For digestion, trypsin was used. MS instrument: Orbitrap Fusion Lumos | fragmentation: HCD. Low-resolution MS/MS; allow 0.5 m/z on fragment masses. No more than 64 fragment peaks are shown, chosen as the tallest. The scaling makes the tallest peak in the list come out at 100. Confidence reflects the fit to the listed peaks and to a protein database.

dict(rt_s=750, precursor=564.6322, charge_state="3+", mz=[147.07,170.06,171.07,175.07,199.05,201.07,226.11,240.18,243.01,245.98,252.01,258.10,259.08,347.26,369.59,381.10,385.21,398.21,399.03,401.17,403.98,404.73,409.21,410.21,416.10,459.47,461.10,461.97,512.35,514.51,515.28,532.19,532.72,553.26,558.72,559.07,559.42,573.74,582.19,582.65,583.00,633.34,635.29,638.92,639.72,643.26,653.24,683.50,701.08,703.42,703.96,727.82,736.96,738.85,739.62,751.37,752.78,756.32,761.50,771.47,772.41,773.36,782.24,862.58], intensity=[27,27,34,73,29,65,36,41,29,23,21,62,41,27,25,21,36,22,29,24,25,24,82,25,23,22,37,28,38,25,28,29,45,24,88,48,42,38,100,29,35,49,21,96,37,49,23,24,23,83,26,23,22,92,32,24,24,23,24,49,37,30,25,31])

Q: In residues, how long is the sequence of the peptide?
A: 14 residues long.

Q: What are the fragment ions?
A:
- 175.07: y1 +R
- 245.98: y2 +A
- 409.21: y3 +Y
- 404.73: y6++ +RQD
- 461.10: y7++ +L
- 582.19: y9++ +NK
- 638.92: y10++ +L
- 703.42: y11++ +E
- 738.85: y12++ +A
- 416.10: b4
- 643.26: b6 +LN
- 771.47: b7 +K
- 635.29: y5-NH3
- 199.05: b2-NH3
- 398.21: b4-H2O
- 558.72: parent-H2O+++
- 410.21: y3 isotope

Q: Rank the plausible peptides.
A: QSAELNKLRQDYAR, secure, 99%

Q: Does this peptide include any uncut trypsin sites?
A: 2 missed, following K7 and R9.

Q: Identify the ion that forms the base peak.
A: The peak at m/z 582.19 belongs to y9++, i.e. the last 9 residues (NKLRQDYAR), charge 2+.

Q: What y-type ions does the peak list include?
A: y1, y2, y3, y6, y7, y9, y10, y11 and y12.

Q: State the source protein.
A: Kinectin (KTN1, Q86UP2), residues 444 to 457.